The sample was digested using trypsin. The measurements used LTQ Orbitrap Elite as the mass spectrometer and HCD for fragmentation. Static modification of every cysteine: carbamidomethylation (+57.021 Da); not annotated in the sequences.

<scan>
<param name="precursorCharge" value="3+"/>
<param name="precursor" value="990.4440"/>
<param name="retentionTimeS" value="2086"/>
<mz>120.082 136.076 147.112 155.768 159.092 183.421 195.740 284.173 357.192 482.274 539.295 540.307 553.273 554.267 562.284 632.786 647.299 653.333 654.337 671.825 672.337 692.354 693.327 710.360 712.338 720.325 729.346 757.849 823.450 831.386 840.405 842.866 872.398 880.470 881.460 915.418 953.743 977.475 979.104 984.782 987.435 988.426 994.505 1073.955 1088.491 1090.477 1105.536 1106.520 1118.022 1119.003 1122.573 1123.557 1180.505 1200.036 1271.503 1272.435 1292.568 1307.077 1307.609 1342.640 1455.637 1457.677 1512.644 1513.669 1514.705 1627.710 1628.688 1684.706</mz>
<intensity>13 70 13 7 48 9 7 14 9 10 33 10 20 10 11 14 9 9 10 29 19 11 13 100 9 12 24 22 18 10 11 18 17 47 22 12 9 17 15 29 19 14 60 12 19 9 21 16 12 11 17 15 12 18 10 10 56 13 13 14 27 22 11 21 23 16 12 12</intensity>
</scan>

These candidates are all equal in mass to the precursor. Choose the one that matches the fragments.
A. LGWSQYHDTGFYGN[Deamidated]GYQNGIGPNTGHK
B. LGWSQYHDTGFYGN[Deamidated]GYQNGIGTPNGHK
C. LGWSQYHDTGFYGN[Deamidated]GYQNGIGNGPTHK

The answer is C, LGWSQYHDTGFYGN[Deamidated]GYQNGIGNGPTHK.

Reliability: 98%
Assignments: y7 710.360; immonium Y 136.076; y10 994.505; b11 1292.568; immonium W 159.092; y9 880.470; y5 539.295; parent-NH3^3 984.782; y13^2 671.825; b12 1455.637; y14^2 729.346; y15 1514.705; y15^2 757.849; y14 1457.677; y11-NH3 1105.536; y11-NH3^2 553.273; b8 987.435; b9 1088.491; y8 823.450; b15^2 842.866; y10-NH3 977.475; y11 1122.573; b7 872.398; b14 1627.710; b17^2 988.426; y13 1342.640; y2 284.173; y7-NH3 693.327; y24^2 1307.077; immonium F 120.082; y1 147.112; y14-H2O^2 720.325; b19^2 1073.955; b15 1684.706; b13 1512.644; y7-H2O 692.354; y4 482.274; b5-H2O 554.267; b3 357.192; y6 653.333